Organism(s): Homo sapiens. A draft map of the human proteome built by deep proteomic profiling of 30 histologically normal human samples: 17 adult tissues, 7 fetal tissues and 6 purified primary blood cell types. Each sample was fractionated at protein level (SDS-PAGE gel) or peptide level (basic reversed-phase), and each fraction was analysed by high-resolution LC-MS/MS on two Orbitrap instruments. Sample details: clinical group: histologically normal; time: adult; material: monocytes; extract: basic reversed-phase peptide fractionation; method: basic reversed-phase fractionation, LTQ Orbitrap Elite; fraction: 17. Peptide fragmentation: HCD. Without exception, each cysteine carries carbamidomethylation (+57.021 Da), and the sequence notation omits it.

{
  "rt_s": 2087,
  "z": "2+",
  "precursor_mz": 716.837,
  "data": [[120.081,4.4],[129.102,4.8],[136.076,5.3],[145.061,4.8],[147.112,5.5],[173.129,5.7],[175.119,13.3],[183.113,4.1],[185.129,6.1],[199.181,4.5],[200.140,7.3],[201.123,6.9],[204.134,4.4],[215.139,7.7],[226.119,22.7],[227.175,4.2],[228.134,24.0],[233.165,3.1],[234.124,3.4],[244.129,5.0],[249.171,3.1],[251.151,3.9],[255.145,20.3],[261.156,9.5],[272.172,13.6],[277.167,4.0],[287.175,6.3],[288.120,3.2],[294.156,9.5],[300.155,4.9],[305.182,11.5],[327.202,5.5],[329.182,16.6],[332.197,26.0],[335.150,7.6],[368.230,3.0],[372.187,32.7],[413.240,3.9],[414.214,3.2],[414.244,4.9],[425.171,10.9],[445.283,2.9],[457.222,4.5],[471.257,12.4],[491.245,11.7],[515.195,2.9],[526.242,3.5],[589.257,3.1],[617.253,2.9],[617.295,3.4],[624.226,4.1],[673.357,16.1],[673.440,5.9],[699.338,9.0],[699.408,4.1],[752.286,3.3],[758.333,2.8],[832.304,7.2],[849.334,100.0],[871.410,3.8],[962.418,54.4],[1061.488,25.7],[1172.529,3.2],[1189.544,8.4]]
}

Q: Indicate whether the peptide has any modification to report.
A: Yes. To report: carbamylation on the N-terminus.

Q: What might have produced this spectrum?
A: (carb)-TVQVLPQCECR, probability 99%

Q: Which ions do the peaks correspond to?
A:
- 145.061: b(1)
- 175.119: y(1)
- 200.140: int. VQ-CO
- 226.119: b(2)-H2O
- 228.134: int. VQ
- 244.129: b(2)
- 327.202: int. VQV
- 335.150: y(2)
- 372.187: b(3)
- 425.171: y(6)++
- 471.257: b(4)
- 515.195: int. PQCE
- 624.226: y(4)
- 752.286: y(5)
- 832.304: y(6)-NH3
- 849.334: y(6)
- 962.418: y(7)
- 1061.488: y(8)
- 1172.529: y(9)-NH3
- 1189.544: y(9)